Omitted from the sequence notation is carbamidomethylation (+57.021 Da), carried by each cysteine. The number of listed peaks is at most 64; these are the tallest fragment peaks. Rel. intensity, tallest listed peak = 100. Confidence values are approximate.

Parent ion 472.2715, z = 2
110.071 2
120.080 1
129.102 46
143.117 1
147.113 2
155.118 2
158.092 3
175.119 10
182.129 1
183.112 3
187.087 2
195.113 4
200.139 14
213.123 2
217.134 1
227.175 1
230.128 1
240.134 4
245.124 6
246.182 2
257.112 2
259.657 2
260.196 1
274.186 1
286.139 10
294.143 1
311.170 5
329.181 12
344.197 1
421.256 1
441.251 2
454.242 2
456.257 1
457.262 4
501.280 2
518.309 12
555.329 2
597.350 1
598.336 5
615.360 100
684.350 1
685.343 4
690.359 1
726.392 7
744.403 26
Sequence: AKEPPFVR (0.99)
Modifications: none
Molecular formula: C44H70N12O11
Theoretical neutral mass: 942.5287 Da
Share of listed intensity explained: 68%
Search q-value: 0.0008
Residues the ladder does not order: A1-K2
Annotation:
110.071 2 unassigned
120.080 1 imm F
129.102 46 unassigned
143.117 1 unassigned
147.113 2 unassigned
155.118 2 unassigned
158.092 3 y1-NH3
175.119 10 y1
182.129 1 b2-H2O
183.112 3 b2-NH3
187.087 2 unassigned
195.113 4 int(PP)
200.139 14 b2
213.123 2 unassigned
217.134 1 unassigned
227.175 1 unassigned
230.128 1 unassigned
240.134 4 unassigned
245.124 6 unassigned
246.182 2 unassigned
257.112 2 unassigned
259.657 2 y4++
260.196 1 unassigned
274.186 1 y2
286.139 10 unassigned
294.143 1 unassigned
311.170 5 b3-H2O
329.181 12 b3
344.197 1 int(PFV)
421.256 1 y3
441.251 2 int(PPFV)
454.242 2 unassigned
456.257 1 unassigned
457.262 4 unassigned
501.280 2 y4-NH3
518.309 12 y4
555.329 2 unassigned
597.350 1 unassigned
598.336 5 y5-NH3
615.360 100 y5
684.350 1 unassigned
685.343 4 unassigned
690.359 1 unassigned
726.392 7 y6-H2O
744.403 26 y6

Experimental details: Proteins were cut into peptides with trypsin. Instrument = Orbitrap Fusion Lumos.